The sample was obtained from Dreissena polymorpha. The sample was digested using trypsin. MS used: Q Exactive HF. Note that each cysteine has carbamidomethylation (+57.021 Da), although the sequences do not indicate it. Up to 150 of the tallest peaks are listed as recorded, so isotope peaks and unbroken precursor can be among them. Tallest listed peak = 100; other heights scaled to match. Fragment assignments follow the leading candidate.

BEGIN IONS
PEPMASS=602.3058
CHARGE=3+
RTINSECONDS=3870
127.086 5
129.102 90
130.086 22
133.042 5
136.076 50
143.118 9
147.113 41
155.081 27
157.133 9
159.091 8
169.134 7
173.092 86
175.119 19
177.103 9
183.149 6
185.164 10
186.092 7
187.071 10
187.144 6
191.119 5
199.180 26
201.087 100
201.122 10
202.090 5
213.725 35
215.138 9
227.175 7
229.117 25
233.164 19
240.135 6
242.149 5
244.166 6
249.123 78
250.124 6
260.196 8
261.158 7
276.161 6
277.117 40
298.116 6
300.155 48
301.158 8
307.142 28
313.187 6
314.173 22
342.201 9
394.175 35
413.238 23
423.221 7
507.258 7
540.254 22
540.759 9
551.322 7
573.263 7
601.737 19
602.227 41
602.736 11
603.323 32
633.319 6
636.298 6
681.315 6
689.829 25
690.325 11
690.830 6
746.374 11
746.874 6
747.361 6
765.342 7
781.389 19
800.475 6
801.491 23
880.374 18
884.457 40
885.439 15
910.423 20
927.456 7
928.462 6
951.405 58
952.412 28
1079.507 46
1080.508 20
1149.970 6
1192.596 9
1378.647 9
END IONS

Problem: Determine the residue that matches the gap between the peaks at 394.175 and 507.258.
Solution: The residue matching the gap of 113.083 is leucine or isoleucine (L/I), residue mass 113.084.

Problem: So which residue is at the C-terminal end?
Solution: The residue is lysine (K).

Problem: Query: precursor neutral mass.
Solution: That works out to 1803.896 Da: (m/z − 1.00728) × 3.

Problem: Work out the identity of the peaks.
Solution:
* 129.102 = y(1)-H2O+
* 130.086 = y(1)-NH3+
* 133.042 = Imm-C(cam)
* 147.113 = y(1)+
* 173.092 = a(2)+
* 187.071 = int(DA)
* 199.180 = int(II-CO)
* 201.087 = b(2)+
* 201.122 = int(LS)
* 202.090 = b(2)+ iso1
* 227.175 = int(II)
* 229.117 = int(ID)
* 300.155 = int(IDA)
* 301.158 = int(IDA) iso1
* 307.142 = y(2)+
* 314.173 = b(3)+
* 342.201 = int(IID)
* 394.175 = y(3)+
* 413.238 = int(IIDA)
* 507.258 = y(4)+
* 540.254 = y(9)++
* 540.759 = y(9)++ iso1
* 636.298 = y(5)+
* 681.315 = y(12)-NH3++
* 689.829 = y(12)++
* 690.325 = y(12)++ iso1
* 690.830 = y(12)++ iso2
* 746.374 = y(13)++
* 746.874 = y(13)++ iso1
* 765.342 = y(6)+
* 880.374 = y(7)+
* 951.405 = y(8)+
* 952.412 = y(8)+ iso1
* 1079.507 = y(9)+
* 1080.508 = y(9)+ iso1
* 1192.596 = y(10)+
* 1378.647 = y(12)+

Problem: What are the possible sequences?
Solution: AEIIDAIKADEELSCK
Confidence: 0.99
Alternatives: n/a

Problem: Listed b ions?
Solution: b2 and b3.

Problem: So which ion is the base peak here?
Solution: The peak at m/z 201.087 belongs to b(2)+, i.e. the first 2 residues (AE), charge 1+.

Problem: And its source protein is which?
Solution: EF-hand domain-containing protein (DPMN_067769, A0A9D3YXX2), residues 182 to 197.